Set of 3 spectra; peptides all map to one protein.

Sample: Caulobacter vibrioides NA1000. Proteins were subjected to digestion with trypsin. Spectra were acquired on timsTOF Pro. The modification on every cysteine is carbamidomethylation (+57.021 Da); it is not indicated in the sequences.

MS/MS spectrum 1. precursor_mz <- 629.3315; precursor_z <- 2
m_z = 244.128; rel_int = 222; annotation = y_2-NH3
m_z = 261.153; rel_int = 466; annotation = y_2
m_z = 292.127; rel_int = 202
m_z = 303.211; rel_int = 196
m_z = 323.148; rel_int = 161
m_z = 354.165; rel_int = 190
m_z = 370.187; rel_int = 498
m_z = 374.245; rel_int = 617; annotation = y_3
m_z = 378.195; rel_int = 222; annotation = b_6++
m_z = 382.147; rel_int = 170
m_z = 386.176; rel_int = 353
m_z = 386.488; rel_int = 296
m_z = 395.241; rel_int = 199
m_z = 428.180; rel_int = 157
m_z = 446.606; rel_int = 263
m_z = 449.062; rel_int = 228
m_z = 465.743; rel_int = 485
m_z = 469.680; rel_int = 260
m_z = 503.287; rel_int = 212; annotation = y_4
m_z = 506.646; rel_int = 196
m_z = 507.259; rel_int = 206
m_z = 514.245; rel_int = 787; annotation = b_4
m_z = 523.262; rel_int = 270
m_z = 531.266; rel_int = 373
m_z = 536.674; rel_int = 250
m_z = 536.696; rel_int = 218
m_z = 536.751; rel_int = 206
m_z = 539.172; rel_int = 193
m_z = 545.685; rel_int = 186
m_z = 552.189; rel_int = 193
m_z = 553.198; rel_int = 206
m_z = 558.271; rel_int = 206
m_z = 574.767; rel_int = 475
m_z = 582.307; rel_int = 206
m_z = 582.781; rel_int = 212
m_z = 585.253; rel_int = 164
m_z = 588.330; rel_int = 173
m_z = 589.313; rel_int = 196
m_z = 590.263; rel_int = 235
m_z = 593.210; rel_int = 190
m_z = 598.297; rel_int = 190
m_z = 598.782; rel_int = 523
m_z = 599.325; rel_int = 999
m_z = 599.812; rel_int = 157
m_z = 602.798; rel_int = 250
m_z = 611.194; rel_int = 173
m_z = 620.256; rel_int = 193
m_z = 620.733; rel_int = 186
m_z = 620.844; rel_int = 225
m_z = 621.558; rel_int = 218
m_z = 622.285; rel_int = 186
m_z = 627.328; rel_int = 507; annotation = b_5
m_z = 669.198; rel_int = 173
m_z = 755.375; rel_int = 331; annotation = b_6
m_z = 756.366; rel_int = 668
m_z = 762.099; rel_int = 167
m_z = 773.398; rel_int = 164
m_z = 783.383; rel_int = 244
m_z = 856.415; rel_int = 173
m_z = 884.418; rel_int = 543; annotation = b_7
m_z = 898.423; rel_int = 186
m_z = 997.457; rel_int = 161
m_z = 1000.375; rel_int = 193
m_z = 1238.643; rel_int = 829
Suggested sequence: RNENIQELNK
ID confidence: confident
Other candidates: n/a

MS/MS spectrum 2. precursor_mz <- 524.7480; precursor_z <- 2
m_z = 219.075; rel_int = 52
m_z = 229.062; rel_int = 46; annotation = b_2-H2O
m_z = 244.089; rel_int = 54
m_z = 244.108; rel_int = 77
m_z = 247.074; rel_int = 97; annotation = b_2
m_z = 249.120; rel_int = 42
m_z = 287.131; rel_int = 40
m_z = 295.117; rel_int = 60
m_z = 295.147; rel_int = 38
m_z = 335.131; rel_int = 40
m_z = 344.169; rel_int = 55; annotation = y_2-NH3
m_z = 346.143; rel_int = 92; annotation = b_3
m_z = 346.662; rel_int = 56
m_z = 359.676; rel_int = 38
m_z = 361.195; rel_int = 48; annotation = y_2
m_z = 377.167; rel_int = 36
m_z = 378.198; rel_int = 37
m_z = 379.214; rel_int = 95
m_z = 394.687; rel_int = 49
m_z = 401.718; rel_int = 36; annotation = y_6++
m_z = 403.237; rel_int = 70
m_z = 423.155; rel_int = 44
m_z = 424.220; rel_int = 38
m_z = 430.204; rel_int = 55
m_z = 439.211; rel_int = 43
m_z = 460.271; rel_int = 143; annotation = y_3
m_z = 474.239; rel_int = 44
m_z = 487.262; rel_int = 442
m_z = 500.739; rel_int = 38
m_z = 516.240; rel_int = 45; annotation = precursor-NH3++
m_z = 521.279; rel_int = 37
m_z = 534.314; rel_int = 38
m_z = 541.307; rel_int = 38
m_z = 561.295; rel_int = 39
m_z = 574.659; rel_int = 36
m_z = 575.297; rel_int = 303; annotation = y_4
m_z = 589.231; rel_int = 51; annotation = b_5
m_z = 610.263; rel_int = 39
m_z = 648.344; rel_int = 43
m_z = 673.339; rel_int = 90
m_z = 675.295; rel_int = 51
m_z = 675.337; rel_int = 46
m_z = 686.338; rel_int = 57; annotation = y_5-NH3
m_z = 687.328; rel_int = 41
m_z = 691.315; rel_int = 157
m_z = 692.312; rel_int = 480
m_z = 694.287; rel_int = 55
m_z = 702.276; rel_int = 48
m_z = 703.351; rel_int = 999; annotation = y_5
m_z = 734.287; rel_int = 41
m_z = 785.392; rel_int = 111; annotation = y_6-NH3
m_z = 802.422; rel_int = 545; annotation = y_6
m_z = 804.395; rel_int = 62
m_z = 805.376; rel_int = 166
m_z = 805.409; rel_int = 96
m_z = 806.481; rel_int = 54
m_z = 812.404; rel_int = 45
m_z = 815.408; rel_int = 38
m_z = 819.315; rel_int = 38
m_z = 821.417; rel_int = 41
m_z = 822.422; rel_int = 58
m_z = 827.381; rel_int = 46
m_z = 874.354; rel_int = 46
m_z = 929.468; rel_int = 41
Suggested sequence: DMVQDVWR
ID confidence: confident
Other candidates: n/a

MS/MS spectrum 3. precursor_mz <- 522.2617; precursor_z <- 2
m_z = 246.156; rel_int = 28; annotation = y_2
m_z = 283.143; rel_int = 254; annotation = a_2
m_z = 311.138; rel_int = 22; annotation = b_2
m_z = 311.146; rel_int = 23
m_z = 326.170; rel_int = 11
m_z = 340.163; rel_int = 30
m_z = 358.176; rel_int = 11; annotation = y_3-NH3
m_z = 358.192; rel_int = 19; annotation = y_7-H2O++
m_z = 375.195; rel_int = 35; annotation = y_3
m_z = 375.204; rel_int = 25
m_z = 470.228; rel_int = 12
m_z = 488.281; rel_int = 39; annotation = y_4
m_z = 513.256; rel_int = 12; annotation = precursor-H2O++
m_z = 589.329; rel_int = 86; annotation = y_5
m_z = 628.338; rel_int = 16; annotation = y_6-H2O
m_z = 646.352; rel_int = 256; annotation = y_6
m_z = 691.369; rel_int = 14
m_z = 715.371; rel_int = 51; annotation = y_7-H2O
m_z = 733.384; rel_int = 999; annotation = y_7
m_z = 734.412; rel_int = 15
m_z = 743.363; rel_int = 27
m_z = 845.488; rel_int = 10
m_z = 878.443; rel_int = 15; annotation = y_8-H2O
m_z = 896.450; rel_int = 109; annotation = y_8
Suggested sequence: FYSGTLEAR
ID confidence: confident
Other candidates: n/a

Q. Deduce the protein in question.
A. LPS-assembly protein LptD (lptD, A0A0H3CA88).

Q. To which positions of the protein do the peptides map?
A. RNENIQELNK (167-176), FYSGTLEAR (293-301), DMVQDVWR (745-752).

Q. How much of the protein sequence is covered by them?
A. Sequence coverage is 3% (27 of 809 residues).